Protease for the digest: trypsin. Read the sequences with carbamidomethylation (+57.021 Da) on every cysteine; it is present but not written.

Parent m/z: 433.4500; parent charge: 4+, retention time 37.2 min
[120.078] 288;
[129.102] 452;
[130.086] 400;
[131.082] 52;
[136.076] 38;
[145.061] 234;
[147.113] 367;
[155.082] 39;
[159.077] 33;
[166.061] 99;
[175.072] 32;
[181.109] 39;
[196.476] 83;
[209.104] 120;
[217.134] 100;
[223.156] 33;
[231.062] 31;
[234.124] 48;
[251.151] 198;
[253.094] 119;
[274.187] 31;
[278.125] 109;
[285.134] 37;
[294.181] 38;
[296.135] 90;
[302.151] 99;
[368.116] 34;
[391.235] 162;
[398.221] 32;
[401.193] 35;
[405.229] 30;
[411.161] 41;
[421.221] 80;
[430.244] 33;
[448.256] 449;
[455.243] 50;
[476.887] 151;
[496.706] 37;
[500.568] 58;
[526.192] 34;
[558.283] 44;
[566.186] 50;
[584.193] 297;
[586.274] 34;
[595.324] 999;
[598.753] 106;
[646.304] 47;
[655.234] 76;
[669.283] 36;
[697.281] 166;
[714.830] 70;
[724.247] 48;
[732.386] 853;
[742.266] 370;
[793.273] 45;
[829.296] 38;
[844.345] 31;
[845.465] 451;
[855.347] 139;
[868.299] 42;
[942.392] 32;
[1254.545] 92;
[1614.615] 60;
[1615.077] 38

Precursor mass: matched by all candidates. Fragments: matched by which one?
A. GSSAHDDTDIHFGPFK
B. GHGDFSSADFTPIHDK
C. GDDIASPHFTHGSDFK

The answer is GSSAHDDTDIHFGPFK, option A. In terms of matched b and y ions, the counts are 12 for A, 1 for B and 2 for C.

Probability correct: 0.99
Peak assignments: 147.113 is y1, 294.181 is y2, 391.235 is y3, 448.256 is y4, 595.324 is y5, 732.386 is y6, 845.465 is y7, 646.304 is y11(2+), 714.830 is y12(2+), 476.887 is y12(3+), 500.568 is y13(3+), 145.061 is b2, 129.102 is y1-H2O, 130.086 is y1-NH3, 430.244 is y4-H2O, 868.299 is b9-H2O, 131.082 is SA-CO internal, 155.082 is GP internal, 159.077 is SA internal, 175.072 is SS internal, 181.109 is AH-CO internal, 209.104 is AH internal, 223.156 is IH-CO internal, 231.062 is DD internal, 251.151 is IH internal, 253.094 is HD internal, 278.125 is SAH-H2O internal, 285.134 is HF internal, 296.135 is SAH internal, 302.151 is FGP internal, 398.221 is IHF internal, 411.161 is SAHD internal, 455.243 is IHFG internal, 120.078 is immonium F